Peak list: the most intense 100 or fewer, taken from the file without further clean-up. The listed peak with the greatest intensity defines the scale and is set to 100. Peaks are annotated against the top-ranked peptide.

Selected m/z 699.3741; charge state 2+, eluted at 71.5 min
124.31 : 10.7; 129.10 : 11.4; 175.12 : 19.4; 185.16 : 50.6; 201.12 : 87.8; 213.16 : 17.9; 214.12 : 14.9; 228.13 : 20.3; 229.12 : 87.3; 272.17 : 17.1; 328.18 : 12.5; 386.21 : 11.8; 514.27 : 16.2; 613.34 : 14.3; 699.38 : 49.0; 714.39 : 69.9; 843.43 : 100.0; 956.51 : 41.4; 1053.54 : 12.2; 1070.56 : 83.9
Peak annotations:
175.12: y1 +R
272.17: y2 +P
386.21: y3 +N
514.27: y4 +Q
613.34: y5 +V
714.39: y6 +T
843.43: y7 +E
956.51: y8 +L
1070.56: y9 +N
229.12: b2 +DL
328.18: b3 +V
1053.54: y9-NH3
201.12: a2
699.38: prec(2+)
185.16: LV-CO internal
213.16: LV internal
214.12: VN internal
228.13: NL internal
Proposed sequence: DLVNLETVQNPR (confidence 99%)
PTMs: none
Formula: C59H100N18O21
Calculated mass: 1396.7310 Da
Error: +1.9 ppm
Share of listed intensity explained: 97%
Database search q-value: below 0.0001
Order taken from the database: D1-L2

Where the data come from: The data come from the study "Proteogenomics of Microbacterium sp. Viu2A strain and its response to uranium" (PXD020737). Sampled organism(s): Microbacterium sp. Sample details: strain: Viu2A. The proteins underwent trypsin digestion. Acquired on Q Exactive HF.